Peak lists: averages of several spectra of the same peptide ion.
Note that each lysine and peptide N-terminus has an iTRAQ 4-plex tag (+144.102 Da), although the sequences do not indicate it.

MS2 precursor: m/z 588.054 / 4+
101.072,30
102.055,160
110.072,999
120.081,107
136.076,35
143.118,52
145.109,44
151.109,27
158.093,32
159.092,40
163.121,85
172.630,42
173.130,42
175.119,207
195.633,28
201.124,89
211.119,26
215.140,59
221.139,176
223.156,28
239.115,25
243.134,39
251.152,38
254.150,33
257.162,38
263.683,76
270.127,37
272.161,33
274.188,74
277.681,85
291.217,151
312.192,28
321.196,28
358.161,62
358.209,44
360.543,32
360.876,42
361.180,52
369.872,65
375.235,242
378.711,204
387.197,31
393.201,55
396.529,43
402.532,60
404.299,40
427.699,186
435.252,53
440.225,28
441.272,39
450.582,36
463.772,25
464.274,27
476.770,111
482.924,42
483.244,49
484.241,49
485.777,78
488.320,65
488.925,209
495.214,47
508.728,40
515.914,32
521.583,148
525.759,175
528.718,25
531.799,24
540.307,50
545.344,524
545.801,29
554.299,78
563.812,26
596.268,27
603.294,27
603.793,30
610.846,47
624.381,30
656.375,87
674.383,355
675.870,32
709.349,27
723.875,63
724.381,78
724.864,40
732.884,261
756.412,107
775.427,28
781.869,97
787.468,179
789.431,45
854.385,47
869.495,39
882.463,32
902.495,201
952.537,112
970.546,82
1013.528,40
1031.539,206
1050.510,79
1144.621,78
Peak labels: y1 175.119; y2 274.188; y3 375.235; y4 488.320; y5 545.344; y6 674.383; y7 787.468; y8 902.495; y9 1031.539; y10 1144.621; b1^2 151.109; b3^2 270.127; b6 854.385; b6^2 427.699; b7^2 484.241; b9^2 603.294; b9^3 402.532; b10^3 440.225; b11^3 483.244; b12^2 781.869; b12^3 521.583; y1-NH3 158.093; y2-NH3 257.162; y3-NH3 358.209; y6-H2O 656.375; y9-H2O 1013.528; y10-H2O^2 563.812; b3-H3PO4 441.272; b3-H3PO4^2 221.139; b4-H3PO4^2 277.681; b5-H3PO4^2 321.196; b5-H2O^2 361.180; b6-H3PO4 756.412; b6-H3PO4^2 378.711; b7-H3PO4 869.495; b7-H3PO4^2 435.252; b8-H3PO4 970.546; b8-H2O 1050.510; b8-H3PO4^2 485.777; b8-H2O^2 525.759; b10-H3PO4^2 610.846; b12-H3PO4^2 732.884; b13-H3PO4^2 789.431; b15-H3PO4^2 882.463; int. LS-CO 173.130; int. LS 201.124; int. TH-CO 211.119; int. LT 215.140; int. HL-CO 223.156; int. TH 239.115; int. LE 243.134; int. HL 251.152; int. GLT-H2O 254.150; int. GLT 272.161; int. LED 358.161; int. HLED 495.214; imm(E) 102.055; imm(H) 110.072; intact tag 145.109; b9^2+i 603.793
Proposed peptide: RAS(ph)LSDLTHLEDIEGLTVR (almost certain, 98%)
Mods: phosphorylation on S3
Formula: C94[13C]3H166N28[15N]O36P
Matched intensity: 75%
Species: Mus musculus

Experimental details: Sample: Mus musculus. Acquired with HCD fragmentation.